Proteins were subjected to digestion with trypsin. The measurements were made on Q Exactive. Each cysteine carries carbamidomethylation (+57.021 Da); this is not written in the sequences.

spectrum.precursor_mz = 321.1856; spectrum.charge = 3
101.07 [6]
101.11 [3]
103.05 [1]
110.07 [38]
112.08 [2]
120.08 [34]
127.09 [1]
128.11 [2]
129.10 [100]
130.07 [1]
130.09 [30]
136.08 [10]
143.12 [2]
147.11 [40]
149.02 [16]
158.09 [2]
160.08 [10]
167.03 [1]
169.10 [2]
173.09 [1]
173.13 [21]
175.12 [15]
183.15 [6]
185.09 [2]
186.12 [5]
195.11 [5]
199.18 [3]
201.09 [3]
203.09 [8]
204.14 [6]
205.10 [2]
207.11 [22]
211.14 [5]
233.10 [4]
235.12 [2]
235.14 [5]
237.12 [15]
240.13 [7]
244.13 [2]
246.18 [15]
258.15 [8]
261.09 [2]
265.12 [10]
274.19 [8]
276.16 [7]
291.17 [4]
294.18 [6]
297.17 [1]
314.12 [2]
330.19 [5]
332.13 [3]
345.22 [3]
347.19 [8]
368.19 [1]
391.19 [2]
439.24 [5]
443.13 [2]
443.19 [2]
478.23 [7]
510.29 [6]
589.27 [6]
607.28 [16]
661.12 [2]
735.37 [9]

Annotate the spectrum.
y1 +K: 147.11
y2 +E: 276.16
y3 +A: 347.19
y4 +M: 478.23
y5 +E: 607.28
y6 +K: 735.37
y6²⁺: 368.19
y1-H2O: 129.10
y1-NH3: 130.09
y2-H2O: 258.15
y2-NH3²⁺: 130.07
y5-H2O: 589.27
a2: 199.18
int(EMA-H2O): 314.12
int(EMA): 332.13
immonium K: 101.11

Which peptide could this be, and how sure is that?
IIKEMAEK (confidence 99%)

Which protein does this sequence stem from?
Cytidylate kinase-like family protein (TPHV1_190048, A0A0B7GXU6, Treponema phagedenis), residues 117 to 124; number of other genes with the same peptide: 1.

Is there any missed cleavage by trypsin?
Cleavage did not occur after K3; the total is 1.